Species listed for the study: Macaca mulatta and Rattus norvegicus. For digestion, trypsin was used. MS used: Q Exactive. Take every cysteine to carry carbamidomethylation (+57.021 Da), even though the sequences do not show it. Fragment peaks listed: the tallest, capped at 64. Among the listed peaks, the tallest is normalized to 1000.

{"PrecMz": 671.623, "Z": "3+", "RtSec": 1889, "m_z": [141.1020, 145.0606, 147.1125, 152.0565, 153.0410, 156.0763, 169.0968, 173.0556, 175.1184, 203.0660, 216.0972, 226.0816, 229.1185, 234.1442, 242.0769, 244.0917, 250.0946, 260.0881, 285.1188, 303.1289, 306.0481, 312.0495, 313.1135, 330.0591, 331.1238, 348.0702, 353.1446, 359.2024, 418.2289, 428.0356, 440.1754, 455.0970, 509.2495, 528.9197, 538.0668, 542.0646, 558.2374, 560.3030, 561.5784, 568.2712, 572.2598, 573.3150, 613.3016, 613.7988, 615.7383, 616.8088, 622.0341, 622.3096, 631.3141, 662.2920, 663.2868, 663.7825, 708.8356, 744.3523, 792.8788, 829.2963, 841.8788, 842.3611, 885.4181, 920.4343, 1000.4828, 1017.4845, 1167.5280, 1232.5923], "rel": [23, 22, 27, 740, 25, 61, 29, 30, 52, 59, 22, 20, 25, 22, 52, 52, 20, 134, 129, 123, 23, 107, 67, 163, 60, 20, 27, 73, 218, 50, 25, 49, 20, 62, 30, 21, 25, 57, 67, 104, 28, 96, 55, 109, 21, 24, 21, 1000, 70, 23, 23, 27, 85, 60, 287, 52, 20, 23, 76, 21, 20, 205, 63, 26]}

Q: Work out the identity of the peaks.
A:
147.1125,y1 +K
234.1442,y2 +S
418.2289,y4 +PS
560.3030,y6 +AA
920.4343,y10
1017.4845,y11 +P
509.2495,y11(2+)
616.8088,y13(2+) +SK
203.0660,b2 +SD
260.0881,b3 +G
331.1238,b4 +A
708.8356,y15-98(2+)
744.3523,y16-98(2+)
792.8788,y17-98(2+)
242.0769,b3-18
313.1135,b4-18
303.1289,a4
244.0917,int DGA

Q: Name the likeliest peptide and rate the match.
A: SDGAPAS[Phospho]DSKPGSSEAAPSSK, probable

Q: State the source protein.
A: Brain abundant membrane attached signal protein 1 (BASP1, H9ERL9, Macaca mulatta), residues 164 to 184; it is shared, with other genes numbering 1.

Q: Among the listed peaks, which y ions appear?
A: y1, y2, y4, y6, y10, y11 and y13.